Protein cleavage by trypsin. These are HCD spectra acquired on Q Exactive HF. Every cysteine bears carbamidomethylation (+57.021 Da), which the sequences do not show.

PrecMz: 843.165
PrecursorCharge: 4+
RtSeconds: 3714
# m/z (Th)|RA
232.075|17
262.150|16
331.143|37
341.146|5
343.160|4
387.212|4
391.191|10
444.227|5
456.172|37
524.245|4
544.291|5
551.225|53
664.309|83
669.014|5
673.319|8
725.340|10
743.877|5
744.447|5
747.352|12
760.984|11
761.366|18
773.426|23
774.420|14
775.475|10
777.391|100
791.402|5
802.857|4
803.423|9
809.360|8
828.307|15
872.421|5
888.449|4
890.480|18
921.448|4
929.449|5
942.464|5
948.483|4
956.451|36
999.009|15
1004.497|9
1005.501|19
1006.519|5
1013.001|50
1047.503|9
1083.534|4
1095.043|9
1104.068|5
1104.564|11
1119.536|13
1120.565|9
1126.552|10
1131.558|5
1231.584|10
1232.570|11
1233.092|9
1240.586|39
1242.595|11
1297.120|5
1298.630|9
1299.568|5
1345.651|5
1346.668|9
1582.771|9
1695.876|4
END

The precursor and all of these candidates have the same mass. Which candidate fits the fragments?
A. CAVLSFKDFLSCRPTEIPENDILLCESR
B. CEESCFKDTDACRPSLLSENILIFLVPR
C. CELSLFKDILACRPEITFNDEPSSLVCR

A

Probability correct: 0.99
Assignments: y2 262.15 | y3 391.19 | y4 551.23 | y5 664.31 | y6 777.39 | y7 890.48 | y8 1005.50 | y9 1119.54 | y11 1345.65 | y11 2+ 673.32 | y22 2+ 1346.67 | b2 232.08 | b3 331.14 | b4 444.23 | b8 921.45 | b16 2+ 956.45 | b17 2+ 1013.00 | b21 2+ 1240.59 | b22 2+ 1297.12 | y10-NH3 1231.58 | b17-NH3 2+ 1004.50 | int(PEN) 341.15 | int(NDI) 343.16 | int(PEND) 456.17